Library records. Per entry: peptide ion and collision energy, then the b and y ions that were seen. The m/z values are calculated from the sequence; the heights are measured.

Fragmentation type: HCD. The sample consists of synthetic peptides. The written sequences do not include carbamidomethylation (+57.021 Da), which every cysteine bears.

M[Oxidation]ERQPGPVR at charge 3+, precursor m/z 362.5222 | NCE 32
175.1190	849 <y(1)>
186.1237	230 <y(3)^2>
263.1608	220 <y(5)^2>
274.1874	170 <y(2)>
281.1261	70 <b(4)^2>
371.2401	999 <y(3)>
405.2407	150 <y(7)^2>
428.2616	659 <y(4)>
433.1864	190 <b(3)>
469.7620	120 <y(8)^2>
525.3143	450 <y(5)>
561.2449	310 <b(4)>
653.3729	60 <y(6)>

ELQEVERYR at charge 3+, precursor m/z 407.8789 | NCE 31
175.1190	140 <y(1)>
247.6453	172 <y(3)^2>
312.1666	203 <y(4)^2>
338.1823	109 <y(2)>
361.7008	500 <y(5)^2>
426.2221	890 <y(6)^2>
490.2514	999 <y(7)^2>
494.2834	31 <y(3)>
546.7935	109 <y(8)^2>
623.3260	16 <y(4)>
722.3944	16 <y(5)>

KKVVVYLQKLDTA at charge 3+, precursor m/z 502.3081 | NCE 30
129.1022	784 <b(2)^2>
191.1026	266 <y(2)>
228.1707	76 <b(4)^2>
257.1972	114 <b(2)>
277.7049	89 <b(5)^2>
338.1872	51 <y(6)^2>
356.2656	101 <b(3)>
359.2365	177 <b(6)^2>
394.7292	126 <y(7)^2>
415.7786	114 <b(7)^2>
455.3340	316 <b(4)>
476.2609	63 <y(8)^2>
547.3086	544 <y(5)>
554.4025	607 <b(5)>
600.3973	63 <b(10)^2>
657.9108	278 <b(11)^2>
675.3672	999 <y(6)>
708.4347	126 <b(12)^2>
717.4658	632 <b(6)>
788.4512	468 <y(7)>
830.5499	139 <b(7)>
951.5146	228 <y(8)>
958.6084	51 <b(8)>

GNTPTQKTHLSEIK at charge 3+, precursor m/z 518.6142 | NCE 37
147.1128	589 <y(1)>
172.0717	999 <b(2)>
260.1969	719 <y(2)>
273.1194	240 <b(3)>
295.1814	10 <y(5)^2>
363.7109	60 <y(6)^2>
389.2395	40 <y(3)>
414.2347	40 <y(7)^2>
476.2715	360 <y(4)>
478.2822	80 <y(8)^2>
483.2436	30 <b(9)^2>
539.7856	20 <b(10)^2>
542.3115	60 <y(9)^2>
583.3016	10 <b(11)^2>
589.3555	300 <y(5)>
592.8353	350 <y(10)^2>
641.3617	450 <y(11)^2>
691.8856	70 <y(12)^2>
726.4145	240 <y(6)>
827.4622	340 <y(7)>
955.5571	210 <y(8)>
965.4799	10 <b(9)>
1083.6157	70 <y(9)>
1184.6633	80 <y(10)>

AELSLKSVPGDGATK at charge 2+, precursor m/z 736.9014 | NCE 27
147.1128	90 <y(1)>
201.0870	170 <b(2)>
248.1605	160 <y(2)>
314.1711	140 <b(3)>
319.1976	20 <y(3)>
376.2191	350 <y(4)>
401.2031	220 <b(4)>
480.2614	60 <y(10)^2>
491.2460	10 <y(5)>
514.2871	130 <b(5)>
536.8035	50 <y(11)^2>
548.2675	30 <y(6)>
577.8062	30 <b(12)^2>
580.3195	200 <y(12)^2>
613.3248	10 <b(13)^2>
636.8615	599 <y(13)^2>
642.3821	80 <b(6)>
645.3203	999 <y(7)>
663.8486	30 <b(14)^2>
701.3828	60 <y(14)^2>
729.4141	180 <b(7)>
744.3887	200 <y(8)>
828.4825	330 <b(8)>
831.4207	719 <y(9)>
959.5156	420 <y(10)>
1072.5997	110 <y(11)>
1097.5837	150 <b(11)>
1159.6317	110 <y(12)>
1225.6423	70 <b(13)>
1272.7158	20 <y(13)>
1326.6899	50 <b(14)>